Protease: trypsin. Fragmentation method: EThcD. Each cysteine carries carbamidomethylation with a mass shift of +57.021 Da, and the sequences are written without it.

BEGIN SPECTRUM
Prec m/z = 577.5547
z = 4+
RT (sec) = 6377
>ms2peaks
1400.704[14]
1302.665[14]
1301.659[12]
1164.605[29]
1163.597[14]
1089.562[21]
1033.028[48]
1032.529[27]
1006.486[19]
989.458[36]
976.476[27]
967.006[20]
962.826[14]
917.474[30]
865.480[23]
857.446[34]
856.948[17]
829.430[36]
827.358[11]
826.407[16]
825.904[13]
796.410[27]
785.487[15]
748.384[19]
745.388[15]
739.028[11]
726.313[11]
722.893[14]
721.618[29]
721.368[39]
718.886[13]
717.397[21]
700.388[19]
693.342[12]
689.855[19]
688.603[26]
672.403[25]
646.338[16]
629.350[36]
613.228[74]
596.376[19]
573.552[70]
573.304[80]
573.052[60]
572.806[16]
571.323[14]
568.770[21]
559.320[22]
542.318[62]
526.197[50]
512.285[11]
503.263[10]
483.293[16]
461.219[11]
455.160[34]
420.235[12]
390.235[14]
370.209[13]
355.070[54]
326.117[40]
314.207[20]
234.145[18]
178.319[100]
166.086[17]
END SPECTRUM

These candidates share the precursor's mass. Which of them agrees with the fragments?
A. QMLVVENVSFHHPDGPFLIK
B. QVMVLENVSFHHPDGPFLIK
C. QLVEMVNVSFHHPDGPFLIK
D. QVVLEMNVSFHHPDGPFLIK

Option B: QVMVLENVSFHHPDGPFLIK. b, y, c and z ions with a match: 13 for A, 16 for B, 12 for C and 13 for D.

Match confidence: 0.99
Assigned peaks: y9^2 at 512.285 | b5 at 571.323 | z10^2 at 572.806 | precursor-H2O^4 at 573.052 | precursor-NH3^4 at 573.304 | precursor-NH3^4 iso1 at 573.552 | z11^2 at 646.338 | z12^2 at 689.855 | c6 at 717.397 | z14^2 at 796.410 | c14^2 at 825.904 | c14^2 iso1 at 826.407 | z16^2 at 917.474 | z17^2 at 967.006 | c17^2 at 976.476 | z18^2 at 1032.529 | c18^2 at 1033.028 | c19^2 at 1089.562 | c10-H at 1163.597 | c10 at 1164.605 | c11 at 1301.659 | c11 iso1 at 1302.665